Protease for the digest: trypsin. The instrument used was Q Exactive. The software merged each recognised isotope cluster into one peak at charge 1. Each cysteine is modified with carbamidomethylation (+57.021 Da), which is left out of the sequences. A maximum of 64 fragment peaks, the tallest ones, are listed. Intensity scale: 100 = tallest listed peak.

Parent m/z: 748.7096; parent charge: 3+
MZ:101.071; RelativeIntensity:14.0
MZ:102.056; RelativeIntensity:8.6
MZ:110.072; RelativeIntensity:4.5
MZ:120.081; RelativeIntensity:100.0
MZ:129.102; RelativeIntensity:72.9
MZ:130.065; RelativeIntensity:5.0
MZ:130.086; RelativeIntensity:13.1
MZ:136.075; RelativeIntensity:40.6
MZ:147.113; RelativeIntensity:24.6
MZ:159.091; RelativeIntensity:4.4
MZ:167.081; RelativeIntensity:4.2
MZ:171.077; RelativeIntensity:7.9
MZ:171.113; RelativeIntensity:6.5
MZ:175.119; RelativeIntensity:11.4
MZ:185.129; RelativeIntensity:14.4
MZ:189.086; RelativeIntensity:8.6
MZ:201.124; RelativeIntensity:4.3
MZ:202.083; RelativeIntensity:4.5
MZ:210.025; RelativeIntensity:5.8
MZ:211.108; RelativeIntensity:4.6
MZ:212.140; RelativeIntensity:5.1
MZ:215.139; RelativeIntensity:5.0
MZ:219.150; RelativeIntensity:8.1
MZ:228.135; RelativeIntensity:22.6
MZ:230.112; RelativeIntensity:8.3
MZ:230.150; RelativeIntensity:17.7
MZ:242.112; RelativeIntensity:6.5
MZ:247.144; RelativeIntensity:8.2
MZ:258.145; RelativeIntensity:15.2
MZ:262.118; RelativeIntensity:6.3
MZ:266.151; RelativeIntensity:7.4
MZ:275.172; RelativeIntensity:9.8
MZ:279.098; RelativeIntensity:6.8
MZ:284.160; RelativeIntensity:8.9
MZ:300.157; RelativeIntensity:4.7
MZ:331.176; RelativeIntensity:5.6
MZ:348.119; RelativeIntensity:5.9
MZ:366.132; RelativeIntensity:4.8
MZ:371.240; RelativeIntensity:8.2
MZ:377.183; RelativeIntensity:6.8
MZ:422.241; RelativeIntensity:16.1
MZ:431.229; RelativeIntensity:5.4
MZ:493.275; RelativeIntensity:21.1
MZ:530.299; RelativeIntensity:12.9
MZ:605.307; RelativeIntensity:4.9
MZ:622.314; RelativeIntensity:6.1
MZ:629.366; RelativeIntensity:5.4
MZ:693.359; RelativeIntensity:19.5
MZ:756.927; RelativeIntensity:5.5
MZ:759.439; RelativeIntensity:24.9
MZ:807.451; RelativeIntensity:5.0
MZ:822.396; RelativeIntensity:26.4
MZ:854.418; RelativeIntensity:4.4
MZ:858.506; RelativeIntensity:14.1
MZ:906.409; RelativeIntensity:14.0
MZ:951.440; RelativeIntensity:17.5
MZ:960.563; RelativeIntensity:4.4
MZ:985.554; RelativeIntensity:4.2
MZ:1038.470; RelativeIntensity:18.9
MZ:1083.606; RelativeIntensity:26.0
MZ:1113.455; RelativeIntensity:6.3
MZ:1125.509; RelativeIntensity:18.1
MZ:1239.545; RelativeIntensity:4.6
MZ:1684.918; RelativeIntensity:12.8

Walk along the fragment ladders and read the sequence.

The precursor at m/z 748.7096 with charge 3+ has a neutral mass of 2243.107 Da.

y series, reading in from the C-terminus, initial value water plus a proton (19.018):
y1 147.113: +128.095 = K
y2 275.172: +128.059 = Q
y3 422.241: +147.069 = F
y4 493.275: +71.034 = A
y5 622.314: +129.039 = E
y6 693.359: +71.045 = A
y7 822.396: +129.037 = E
y8 951.440: +129.044 = E
y9 1038.470: +87.030 = S
y10 1125.509: +87.039 = S
y11 1239.545: +114.036 = N
How far from the last y ion to MH+? 1004.57 = residues not identified by this step

b series, read from the N-terminus, beginning at a proton (1.007):
b2 230.150: +229.143 = a gap that may be K + T (this step gives no order)
b ion 759.439: +529.289 = residues not identified by this step
b ion 858.506: +99.067 = V

Joining the ladders at b 858.506 and y 1239.545: 147.07 = F

From these steps alone: [gap 229.143][gap 529.289]VFNSSEEAEAFQK.

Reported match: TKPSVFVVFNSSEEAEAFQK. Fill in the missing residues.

Gap 229.143 -> TK (229.143)
Gap 529.289 -> PSVFV (529.290)
Calculated mass 2243.111 Da; observed 2243.107 Da.

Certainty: very strong
Peak labels: {"y1": 147.113, "y2": 275.172, "y3": 422.241, "y4": 493.275, "y4(2+)": 247.144, "y5": 622.314, "y6": 693.359, "y7": 822.396, "y8": 951.440, "y9": 1038.470, "y10": 1125.509, "y11": 1239.545, "b2": 230.150, "b7": 759.439, "b8": 858.506, "y1-H2O": 129.102, "y1-NH3": 130.086, "y2-NH3": 258.145, "b2-H2O": 212.140, "internal NS": 202.083, "internal FN": 262.118, "internal PSV-H2O": 266.151, "internal PSV": 284.160, "internal PSVF": 431.229, "internal PSVFV": 530.299, "internal PSVFVV": 629.366, "Q immonium": 101.071, "E immonium": 102.056, "F immonium": 120.081}